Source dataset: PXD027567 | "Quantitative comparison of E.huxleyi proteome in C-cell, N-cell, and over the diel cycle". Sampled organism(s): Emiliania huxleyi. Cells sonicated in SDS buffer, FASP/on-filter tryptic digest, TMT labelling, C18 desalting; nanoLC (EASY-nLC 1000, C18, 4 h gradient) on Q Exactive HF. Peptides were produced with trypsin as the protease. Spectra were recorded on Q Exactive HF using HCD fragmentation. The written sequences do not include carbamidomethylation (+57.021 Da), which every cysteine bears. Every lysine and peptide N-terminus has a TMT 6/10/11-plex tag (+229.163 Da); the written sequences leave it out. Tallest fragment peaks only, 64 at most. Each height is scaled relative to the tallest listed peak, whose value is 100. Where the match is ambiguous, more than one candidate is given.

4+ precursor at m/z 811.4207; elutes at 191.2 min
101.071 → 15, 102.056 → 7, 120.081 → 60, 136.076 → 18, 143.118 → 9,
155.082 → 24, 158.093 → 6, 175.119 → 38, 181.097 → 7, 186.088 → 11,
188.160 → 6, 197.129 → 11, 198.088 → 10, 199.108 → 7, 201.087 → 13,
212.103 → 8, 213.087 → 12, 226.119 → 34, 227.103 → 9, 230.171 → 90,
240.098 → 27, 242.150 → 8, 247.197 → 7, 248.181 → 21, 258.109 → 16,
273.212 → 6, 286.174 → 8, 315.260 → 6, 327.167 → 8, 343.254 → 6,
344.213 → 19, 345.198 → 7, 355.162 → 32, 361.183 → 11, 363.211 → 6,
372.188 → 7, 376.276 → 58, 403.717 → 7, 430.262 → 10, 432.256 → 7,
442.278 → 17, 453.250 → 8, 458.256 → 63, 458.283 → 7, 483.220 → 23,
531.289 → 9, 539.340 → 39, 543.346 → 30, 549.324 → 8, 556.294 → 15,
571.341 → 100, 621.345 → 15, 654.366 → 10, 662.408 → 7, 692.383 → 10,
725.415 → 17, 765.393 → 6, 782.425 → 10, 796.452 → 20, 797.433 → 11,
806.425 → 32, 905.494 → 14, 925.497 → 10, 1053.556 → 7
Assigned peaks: [(376.276, "y1"), (539.340, "y2"), (654.366, "y3"), (782.425, "y4"), (344.213, "b1"), (458.256, "b2"), (571.341, "b3"), (725.415, "b5"), (796.452, "b6"), (925.497, "b7"), (1053.556, "b8"), (765.393, "y4-17"), (430.262, "a2"), (543.346, "a3"), (155.082, "internal PG"), (158.093, "internal GQ-28"), (186.088, "internal GQ"), (201.087, "internal AE"), (226.119, "internal PGA"), (240.098, "internal EQ-18"), (242.150, "internal QL"), (258.109, "internal EQ"), (355.162, "internal PGAE"), (483.220, "internal PGAEQ"), (101.071, "immonium Q"), (102.056, "immonium E"), (120.081, "immonium F"), (136.076, "immonium Y"), (230.171, "intact tag")]
Suggested sequence: NNLPGAEQLFGQQFNQLM(+15.99)NAQDYK
Assignment confidence: 90%
Explained intensity: 67%
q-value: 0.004
Measured neutral mass: 3241.654 Da
Order not shown by the fragments: P4-G5, L9-A20